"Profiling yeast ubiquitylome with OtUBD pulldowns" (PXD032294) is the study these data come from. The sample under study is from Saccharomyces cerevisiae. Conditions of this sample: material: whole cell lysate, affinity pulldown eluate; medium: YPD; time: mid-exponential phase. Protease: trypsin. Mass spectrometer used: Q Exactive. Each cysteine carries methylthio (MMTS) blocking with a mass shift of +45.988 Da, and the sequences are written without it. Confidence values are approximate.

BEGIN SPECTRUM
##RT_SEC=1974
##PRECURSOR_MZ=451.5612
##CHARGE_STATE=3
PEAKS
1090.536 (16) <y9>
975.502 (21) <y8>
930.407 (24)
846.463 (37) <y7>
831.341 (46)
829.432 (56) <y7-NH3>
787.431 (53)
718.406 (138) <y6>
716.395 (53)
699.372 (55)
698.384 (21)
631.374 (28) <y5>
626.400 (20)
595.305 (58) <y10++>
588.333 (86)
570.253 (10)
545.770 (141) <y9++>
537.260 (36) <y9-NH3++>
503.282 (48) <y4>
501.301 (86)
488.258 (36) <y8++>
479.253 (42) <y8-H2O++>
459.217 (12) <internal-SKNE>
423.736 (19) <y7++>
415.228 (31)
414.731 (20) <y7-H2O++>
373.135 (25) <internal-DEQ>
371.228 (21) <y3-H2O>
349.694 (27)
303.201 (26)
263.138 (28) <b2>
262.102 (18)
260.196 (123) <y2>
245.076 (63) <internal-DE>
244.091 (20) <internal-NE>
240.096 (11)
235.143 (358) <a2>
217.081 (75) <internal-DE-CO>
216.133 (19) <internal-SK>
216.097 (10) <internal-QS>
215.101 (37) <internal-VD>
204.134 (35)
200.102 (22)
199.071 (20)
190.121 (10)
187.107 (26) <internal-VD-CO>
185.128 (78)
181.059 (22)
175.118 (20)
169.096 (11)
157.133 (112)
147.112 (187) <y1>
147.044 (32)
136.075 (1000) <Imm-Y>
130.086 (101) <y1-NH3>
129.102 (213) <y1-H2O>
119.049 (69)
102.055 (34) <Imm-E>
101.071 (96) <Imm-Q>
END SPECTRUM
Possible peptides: {"YVDEQSKNELK": 0.99}
Modified residues: none; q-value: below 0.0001; From protein: Small ribosomal subunit protein uS9A (RPS16A, P0CX51); Protein positions: 96-106; Protein's organism: Saccharomyces cerevisiae
Likely co-fragmented peptide: LAQSPTVGK [z=2] - b2 (185.13), y2 (204.13), y3 (303.20), y5 (501.30), y6 (588.33), y7 (716.40), y8 (787.43)